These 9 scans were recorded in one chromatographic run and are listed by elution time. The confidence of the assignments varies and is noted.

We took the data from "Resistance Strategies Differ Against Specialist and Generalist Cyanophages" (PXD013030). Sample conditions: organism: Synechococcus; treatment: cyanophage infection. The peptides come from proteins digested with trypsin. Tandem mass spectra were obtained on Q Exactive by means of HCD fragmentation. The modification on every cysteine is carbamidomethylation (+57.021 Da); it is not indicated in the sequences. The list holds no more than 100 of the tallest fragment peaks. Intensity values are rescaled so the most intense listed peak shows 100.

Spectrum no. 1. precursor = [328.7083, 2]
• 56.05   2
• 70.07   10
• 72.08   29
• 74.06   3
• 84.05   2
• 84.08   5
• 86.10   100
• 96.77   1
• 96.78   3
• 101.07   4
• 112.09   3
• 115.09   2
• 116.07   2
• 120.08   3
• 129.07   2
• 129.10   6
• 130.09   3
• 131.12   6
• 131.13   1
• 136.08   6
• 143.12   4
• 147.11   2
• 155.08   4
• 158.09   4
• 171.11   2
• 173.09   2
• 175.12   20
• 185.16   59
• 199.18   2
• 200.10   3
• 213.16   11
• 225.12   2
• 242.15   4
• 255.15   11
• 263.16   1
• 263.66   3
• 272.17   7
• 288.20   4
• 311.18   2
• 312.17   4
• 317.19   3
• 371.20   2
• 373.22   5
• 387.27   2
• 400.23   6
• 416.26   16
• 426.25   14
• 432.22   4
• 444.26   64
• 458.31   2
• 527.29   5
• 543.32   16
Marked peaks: no ion series assigned
Ranked matches: not identified

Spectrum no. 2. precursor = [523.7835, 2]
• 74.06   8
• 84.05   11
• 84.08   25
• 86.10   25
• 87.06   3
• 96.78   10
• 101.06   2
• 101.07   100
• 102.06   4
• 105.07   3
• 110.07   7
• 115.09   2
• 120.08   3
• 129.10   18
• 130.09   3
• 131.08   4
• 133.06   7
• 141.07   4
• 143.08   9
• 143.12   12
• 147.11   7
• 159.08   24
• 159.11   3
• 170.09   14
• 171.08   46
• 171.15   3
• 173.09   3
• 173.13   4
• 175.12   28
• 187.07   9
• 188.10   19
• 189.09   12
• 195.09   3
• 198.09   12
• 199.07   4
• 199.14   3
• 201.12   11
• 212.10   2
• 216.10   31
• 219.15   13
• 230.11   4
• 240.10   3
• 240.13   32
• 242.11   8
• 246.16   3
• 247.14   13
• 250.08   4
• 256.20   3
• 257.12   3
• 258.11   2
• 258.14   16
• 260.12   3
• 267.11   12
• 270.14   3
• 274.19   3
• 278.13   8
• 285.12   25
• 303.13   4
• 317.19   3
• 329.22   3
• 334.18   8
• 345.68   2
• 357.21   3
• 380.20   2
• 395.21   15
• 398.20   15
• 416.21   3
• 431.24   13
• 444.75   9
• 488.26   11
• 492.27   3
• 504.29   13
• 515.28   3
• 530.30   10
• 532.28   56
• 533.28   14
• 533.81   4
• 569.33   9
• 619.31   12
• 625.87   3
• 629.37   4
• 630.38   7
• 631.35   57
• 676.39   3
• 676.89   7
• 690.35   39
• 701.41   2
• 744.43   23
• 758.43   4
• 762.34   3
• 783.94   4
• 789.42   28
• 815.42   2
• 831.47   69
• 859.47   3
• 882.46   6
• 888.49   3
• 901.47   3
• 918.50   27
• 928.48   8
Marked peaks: no ion series assigned
Ranked matches: not identified

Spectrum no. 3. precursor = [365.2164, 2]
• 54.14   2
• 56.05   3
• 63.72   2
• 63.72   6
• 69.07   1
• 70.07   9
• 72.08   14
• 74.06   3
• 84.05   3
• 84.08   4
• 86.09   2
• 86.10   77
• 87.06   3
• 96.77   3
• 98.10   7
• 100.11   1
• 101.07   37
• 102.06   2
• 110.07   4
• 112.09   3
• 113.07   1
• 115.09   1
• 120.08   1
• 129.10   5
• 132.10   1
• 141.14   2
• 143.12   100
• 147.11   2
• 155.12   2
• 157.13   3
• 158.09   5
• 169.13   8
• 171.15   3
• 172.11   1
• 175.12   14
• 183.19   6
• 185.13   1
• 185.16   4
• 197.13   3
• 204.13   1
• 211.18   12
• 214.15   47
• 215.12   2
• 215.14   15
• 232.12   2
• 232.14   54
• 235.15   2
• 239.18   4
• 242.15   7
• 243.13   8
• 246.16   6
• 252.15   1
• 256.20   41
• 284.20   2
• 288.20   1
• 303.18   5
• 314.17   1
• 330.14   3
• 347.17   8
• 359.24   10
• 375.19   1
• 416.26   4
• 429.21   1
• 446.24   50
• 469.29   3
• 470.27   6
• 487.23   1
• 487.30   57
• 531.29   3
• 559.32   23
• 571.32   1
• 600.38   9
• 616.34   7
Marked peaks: 175.12 y1 | 246.16 y2 | 359.24 y3 | 416.26 y4 | 487.30 y5 | 600.38 y6 | 243.13 b2 | 314.17 b3 | 158.09 y1-NH3 | 470.27 y5-NH3 | 102.06 a1 | 215.14 a2 | 242.15 int LAG | 84.05 E-H2O immonium | 86.10 L/I immonium | 112.09 R-NH3 immonium
Ranked matches:
  ELAGLAR (90%)
Formula: C31H56N10O10 | Intensity explained: 30% | Order not fixed by the main ion series: none

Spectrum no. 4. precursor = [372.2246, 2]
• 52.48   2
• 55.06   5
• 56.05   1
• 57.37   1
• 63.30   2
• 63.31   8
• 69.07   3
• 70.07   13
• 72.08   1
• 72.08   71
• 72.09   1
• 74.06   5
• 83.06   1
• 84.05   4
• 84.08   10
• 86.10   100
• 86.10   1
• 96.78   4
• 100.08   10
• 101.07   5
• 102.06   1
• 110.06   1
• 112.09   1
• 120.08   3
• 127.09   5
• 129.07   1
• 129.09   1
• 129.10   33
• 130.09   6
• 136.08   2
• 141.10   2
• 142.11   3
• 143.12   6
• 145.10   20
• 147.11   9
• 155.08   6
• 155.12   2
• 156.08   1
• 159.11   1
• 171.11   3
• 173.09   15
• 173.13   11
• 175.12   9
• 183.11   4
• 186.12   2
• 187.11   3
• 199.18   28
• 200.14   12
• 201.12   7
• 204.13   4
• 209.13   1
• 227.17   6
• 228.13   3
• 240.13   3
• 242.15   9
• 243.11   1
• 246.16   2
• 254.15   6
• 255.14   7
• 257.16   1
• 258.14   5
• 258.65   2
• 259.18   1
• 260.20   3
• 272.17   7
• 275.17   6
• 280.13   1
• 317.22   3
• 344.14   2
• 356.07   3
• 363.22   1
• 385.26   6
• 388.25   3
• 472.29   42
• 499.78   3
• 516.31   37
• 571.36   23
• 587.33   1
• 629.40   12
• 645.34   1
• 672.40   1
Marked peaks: no ion series assigned
Ranked matches: unidentified

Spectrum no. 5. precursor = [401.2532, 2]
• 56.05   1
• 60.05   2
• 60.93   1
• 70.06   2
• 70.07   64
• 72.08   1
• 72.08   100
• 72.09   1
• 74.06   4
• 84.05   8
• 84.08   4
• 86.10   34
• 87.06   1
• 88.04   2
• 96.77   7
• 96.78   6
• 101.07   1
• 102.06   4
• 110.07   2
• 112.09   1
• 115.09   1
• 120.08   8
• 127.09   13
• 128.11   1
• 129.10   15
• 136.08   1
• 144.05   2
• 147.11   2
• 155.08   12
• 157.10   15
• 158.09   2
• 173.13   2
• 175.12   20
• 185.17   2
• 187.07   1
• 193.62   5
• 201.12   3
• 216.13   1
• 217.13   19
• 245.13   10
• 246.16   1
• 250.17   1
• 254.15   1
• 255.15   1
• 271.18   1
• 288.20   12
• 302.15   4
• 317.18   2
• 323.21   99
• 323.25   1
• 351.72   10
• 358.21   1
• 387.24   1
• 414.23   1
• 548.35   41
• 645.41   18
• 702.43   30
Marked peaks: 175.12 y1 | 288.20 y2 | 548.35 y4 | 645.41 y5 | 323.21 y5++ | 702.43 y6 | 351.72 y6++ | 157.10 b2 | 254.15 b3 | 158.09 y1-NH3 | 271.18 y2-NH3 | 129.10 a2 | 127.09 int GP-CO | 155.08 int GP | 217.13 int PF-CO | 245.13 int PF | 302.15 int GPF | 358.21 int PFI | 70.07 P immonium | 72.08 V immonium | 86.10 L/I immonium | 112.09 R-NH3 immonium | 120.08 F immonium
Ranked matches:
  VGPFILR (60%)

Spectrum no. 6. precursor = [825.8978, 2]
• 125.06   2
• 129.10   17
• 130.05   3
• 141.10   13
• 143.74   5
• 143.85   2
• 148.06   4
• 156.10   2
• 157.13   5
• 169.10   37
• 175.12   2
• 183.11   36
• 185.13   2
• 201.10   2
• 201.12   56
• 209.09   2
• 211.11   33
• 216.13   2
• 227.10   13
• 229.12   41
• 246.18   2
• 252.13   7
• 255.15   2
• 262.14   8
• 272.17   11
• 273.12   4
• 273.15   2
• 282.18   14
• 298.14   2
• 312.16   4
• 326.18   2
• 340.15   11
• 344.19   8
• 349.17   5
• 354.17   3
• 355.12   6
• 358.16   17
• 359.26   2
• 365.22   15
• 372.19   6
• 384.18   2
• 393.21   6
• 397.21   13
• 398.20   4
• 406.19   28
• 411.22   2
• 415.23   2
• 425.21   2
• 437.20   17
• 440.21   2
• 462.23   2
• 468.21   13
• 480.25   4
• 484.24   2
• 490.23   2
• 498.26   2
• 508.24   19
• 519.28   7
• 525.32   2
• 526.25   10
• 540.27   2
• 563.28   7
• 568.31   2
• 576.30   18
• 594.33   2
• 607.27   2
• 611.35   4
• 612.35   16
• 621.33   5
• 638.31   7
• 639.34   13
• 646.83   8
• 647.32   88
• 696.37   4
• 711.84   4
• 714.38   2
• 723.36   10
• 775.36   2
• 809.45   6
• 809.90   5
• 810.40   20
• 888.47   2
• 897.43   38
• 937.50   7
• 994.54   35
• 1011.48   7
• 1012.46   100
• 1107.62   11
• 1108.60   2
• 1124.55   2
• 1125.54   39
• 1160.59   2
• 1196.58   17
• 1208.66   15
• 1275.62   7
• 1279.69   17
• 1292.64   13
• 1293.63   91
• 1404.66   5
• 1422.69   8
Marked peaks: no ion series assigned
Ranked matches: no peptide assigned
Some peaks fit a peptide that may have been co-isolated: AGSGVATLGLPDSPGVPR, 2+, precursor 825.95. Ions: 175.12 y1 | 272.17 y2 | 273.12 b4 | 372.19 b5 | 525.32 y5 | 612.35 y6 | 714.38 b9 | 937.50 y9 | 994.54 y10 | 1107.62 y11 | 1208.66 y12 | 1279.69 y13

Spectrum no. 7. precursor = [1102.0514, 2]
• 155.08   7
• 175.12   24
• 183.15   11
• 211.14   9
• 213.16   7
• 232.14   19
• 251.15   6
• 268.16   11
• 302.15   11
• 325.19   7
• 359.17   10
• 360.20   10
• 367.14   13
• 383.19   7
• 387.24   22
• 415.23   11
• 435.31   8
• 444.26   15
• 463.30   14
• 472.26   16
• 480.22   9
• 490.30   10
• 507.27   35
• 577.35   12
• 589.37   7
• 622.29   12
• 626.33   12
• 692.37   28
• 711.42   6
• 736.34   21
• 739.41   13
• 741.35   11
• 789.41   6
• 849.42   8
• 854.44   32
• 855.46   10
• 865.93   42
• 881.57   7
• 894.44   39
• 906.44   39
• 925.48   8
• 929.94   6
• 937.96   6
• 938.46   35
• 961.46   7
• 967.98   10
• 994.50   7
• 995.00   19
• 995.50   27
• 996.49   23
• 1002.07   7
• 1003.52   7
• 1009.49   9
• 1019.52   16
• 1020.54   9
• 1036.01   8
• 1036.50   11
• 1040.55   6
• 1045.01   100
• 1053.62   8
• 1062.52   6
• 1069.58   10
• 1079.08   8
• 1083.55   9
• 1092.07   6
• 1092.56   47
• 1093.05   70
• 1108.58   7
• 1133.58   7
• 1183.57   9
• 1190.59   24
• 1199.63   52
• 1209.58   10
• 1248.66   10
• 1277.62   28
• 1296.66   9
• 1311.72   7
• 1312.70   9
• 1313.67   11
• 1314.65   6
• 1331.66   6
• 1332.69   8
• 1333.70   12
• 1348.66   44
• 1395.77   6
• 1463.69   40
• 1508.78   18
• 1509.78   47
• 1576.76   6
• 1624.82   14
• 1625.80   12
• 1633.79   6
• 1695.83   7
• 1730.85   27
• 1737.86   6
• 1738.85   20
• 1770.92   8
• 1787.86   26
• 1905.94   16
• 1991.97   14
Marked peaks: no ion series assigned
Ranked matches: unidentified

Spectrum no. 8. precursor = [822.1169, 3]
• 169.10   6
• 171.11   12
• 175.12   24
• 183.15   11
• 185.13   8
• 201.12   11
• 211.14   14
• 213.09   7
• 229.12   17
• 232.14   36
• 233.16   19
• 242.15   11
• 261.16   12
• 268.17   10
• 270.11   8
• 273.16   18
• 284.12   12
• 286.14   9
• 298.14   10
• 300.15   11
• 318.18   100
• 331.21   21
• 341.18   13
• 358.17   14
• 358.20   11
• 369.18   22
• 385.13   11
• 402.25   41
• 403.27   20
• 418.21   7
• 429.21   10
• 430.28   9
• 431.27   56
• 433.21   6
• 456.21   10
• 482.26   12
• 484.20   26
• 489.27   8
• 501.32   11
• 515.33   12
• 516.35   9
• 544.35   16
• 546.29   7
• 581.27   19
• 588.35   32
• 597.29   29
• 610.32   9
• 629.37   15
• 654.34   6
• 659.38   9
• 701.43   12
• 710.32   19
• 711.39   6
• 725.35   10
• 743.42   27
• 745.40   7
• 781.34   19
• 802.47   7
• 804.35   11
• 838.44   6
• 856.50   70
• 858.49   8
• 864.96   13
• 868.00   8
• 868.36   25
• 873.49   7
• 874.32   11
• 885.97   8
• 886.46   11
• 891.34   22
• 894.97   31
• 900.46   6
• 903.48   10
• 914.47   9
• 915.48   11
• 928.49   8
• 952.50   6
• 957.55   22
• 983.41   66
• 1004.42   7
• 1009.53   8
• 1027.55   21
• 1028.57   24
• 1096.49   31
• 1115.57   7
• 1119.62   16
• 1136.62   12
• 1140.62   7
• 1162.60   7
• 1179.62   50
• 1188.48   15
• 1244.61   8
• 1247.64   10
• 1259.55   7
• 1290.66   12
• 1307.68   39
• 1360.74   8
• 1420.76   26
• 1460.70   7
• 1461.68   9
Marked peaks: no ion series assigned
Ranked matches: none found

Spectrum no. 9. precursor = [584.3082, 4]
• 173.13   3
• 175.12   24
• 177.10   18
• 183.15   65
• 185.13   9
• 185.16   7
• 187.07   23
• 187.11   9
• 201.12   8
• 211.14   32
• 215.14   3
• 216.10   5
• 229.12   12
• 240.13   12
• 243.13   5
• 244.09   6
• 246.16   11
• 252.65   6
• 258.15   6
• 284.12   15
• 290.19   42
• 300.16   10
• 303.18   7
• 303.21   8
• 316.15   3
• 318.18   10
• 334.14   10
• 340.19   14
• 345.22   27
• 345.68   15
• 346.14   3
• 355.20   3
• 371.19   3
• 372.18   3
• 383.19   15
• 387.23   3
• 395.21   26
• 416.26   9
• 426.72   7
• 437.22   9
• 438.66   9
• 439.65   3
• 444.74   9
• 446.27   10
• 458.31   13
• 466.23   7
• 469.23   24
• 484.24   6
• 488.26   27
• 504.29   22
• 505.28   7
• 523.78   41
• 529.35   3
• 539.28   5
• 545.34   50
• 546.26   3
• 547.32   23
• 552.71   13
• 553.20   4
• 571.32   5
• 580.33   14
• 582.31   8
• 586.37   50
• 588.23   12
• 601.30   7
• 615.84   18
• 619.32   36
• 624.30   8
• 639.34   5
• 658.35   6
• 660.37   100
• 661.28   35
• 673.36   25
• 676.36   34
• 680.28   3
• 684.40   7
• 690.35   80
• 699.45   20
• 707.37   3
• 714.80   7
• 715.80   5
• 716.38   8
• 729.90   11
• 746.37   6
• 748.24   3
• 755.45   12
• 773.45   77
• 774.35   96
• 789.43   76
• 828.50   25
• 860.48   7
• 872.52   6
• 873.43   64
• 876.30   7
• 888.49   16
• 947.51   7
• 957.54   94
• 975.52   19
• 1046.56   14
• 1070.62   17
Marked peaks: no ion series assigned
Ranked matches: no peptide assigned